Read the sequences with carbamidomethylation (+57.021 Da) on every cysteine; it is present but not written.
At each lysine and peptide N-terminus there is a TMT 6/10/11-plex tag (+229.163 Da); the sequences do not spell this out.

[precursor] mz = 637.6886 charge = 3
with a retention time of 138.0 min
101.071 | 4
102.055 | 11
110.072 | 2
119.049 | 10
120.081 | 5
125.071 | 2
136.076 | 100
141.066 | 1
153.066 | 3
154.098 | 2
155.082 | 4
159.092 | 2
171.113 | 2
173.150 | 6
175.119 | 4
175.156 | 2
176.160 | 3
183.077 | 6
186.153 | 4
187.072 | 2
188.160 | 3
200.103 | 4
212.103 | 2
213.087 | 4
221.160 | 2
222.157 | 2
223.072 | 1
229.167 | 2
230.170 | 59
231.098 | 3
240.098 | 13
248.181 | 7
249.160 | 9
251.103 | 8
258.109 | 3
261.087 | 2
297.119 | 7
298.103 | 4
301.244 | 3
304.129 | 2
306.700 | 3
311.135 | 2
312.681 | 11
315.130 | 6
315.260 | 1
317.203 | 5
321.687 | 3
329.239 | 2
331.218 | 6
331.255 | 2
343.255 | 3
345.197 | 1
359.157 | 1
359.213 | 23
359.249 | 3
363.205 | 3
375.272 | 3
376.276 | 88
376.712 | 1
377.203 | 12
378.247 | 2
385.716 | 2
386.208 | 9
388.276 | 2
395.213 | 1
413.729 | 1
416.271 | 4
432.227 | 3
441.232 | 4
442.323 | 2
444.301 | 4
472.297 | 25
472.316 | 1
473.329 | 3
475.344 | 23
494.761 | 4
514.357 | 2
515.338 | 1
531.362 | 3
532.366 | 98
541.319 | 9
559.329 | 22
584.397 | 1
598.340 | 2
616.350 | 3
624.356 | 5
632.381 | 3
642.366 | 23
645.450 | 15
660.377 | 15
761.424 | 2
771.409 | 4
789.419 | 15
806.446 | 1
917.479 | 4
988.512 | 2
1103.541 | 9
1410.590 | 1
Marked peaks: 376.276 y1+, 475.344 y2+, 532.366 y3+, 645.450 y4+, 359.213 b1+, 472.297 b2+, 559.329 b3+, 660.377 b4+, 789.419 b5+, 917.479 b6+, 988.512 b7+, 1103.541 b8+, 359.249 y1-NH3+, 514.357 y3-H2O+, 515.338 y3-NH3+, 541.319 b3-H2O+, 642.366 b4-H2O+, 771.409 b5-H2O+, 331.218 a1+, 444.301 a2+, 632.381 a4+, 761.424 a5+, 171.113 internal IG, 187.072 internal AD, 200.103 internal QA, 213.087 internal TE-H2O, 231.098 internal TE, 240.098 internal EQ-H2O, 258.109 internal EQ, 315.130 internal QAD, 359.157 internal TEQ, 101.071 Imm-Q, 102.055 Imm-E, 136.076 Imm-Y, 230.170 whole tag
Proposed sequence: ELSTEQADYIGVK - 99%
Elemental formula: C79[13C]8H141N17[15N]2O28 | Theoretical neutral mass: 1910.0403 Da | Mass error: +1.9 ppm | Matched intensity: 74% | Cleavages seen: 12 of 12 | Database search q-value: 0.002 | Peptide ends: one end was not made by the enzyme | Residues whose order the peaks leave open: none

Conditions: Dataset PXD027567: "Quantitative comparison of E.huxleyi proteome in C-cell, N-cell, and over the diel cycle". Sample origin: Emiliania huxleyi. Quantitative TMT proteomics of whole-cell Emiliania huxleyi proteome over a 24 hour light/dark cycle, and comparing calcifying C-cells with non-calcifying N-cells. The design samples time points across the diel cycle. The enzyme used for digestion was trypsin. Which instrument and fragmentation? Q Exactive HF and HCD.